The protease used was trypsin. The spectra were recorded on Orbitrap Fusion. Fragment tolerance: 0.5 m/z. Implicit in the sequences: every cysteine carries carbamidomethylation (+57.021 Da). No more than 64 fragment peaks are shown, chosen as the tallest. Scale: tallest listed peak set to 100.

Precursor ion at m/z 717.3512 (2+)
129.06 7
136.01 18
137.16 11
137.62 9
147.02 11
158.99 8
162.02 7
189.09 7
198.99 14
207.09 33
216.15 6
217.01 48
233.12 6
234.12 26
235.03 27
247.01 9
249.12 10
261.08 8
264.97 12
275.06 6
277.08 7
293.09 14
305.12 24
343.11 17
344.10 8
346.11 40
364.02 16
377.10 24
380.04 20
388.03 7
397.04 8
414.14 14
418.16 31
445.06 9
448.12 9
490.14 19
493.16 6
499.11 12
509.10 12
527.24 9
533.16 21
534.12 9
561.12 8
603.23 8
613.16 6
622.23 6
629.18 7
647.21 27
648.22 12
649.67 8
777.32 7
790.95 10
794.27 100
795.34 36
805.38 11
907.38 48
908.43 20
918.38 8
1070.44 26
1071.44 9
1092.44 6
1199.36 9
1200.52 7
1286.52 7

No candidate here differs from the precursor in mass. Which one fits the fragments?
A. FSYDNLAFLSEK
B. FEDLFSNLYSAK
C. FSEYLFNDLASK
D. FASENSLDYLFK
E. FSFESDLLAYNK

Option C, FSEYLFNDLASK. Matched b and y fragment ions: 5 for A, 4 for B, 14 for C, 2 for D and 6 for E.

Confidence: 99%
Fragment annotation: 129.06 -> y1-H2O | 136.01 -> Y immonium | 147.02 -> y1 | 207.09 -> a2 | 216.15 -> y2-H2O | 217.01 -> b2-H2O | 234.12 -> y2 | 235.03 -> b2 | 305.12 -> y3 | 346.11 -> b3-H2O | 364.02 -> b3 | 418.16 -> y4 | 499.11 -> a4 | 509.10 -> b4-H2O | 527.24 -> b4 | 533.16 -> y5 | 534.12 -> y5 isotope | 622.23 -> b5-H2O | 629.18 -> y6-H2O | 647.21 -> y6 | 648.22 -> y6 isotope | 777.32 -> y7-NH3 | 794.27 -> y7 | 795.34 -> y7 isotope | 907.38 -> y8 | 908.43 -> y8 isotope | 1070.44 -> y9 | 1071.44 -> y9 isotope | 1199.36 -> y10 | 1286.52 -> y11